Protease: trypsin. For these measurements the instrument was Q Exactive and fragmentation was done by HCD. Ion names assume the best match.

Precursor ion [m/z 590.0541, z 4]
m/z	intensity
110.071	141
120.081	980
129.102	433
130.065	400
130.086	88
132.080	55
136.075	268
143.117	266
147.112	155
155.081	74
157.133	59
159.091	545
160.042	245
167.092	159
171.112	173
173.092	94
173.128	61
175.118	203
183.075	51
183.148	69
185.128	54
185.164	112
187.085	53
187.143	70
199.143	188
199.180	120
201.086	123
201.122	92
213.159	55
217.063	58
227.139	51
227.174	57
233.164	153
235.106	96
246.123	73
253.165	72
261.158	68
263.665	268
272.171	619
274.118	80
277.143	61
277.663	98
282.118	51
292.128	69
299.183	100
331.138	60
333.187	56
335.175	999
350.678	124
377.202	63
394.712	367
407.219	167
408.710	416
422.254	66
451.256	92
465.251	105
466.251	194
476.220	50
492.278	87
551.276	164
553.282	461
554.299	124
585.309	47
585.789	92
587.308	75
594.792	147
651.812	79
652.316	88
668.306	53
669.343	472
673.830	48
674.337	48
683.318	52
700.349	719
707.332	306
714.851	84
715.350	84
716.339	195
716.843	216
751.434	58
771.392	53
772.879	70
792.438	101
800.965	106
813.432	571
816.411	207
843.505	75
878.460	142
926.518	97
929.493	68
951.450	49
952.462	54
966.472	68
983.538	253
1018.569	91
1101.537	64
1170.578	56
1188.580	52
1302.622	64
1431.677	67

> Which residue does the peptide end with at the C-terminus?
Arginine, i.e. R.

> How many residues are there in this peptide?
Number of residues: 19.

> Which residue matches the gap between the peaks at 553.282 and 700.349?
The spacing comes out at 147.067. That corresponds to phenylalanine (F), residue mass 147.068.

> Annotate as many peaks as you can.
175.118: y1+
272.171: y2+
466.251: y3+
553.282: y4+
277.143: y4++
700.349: y5+
350.678: y5++
813.432: y6+
407.219: y6++
926.518: y7+
983.538: y8+
492.278: y8++
585.309: y9++
714.851: y12++
771.392: y13++
277.663: b4++
669.343: b5+
335.175: b5++
816.411: b6+
408.710: b6++
929.493: b7+
465.251: b7++
1101.537: b9+
551.276: b9++
1188.580: b10+
594.792: b10++
1431.677: b12+
716.339: b12++
772.879: b13++
683.318: y5-NH3+
253.165: b2-NH3+
652.316: b5-NH3+
707.332: b12-H2O++
585.789: prec-NH3++++
143.117: int LG-CO
171.112: int LG
199.180: int IL-CO
227.174: int IL
233.164: int FL-CO
235.106: int FS
246.123: int SW-CO
261.158: int FL
274.118: int SW
282.118: int SH[Carbamidomethyl]
331.138: int SWG
110.071: imm. H
120.081: imm. F
159.091: imm. W
715.350: y12++ 13C
716.843: b12++ 13C

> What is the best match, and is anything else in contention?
{"IRFHDFLGDSWGILFSH[Carbamidomethyl]PR": 0.90}

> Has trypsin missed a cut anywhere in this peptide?
The count is 1, after R2.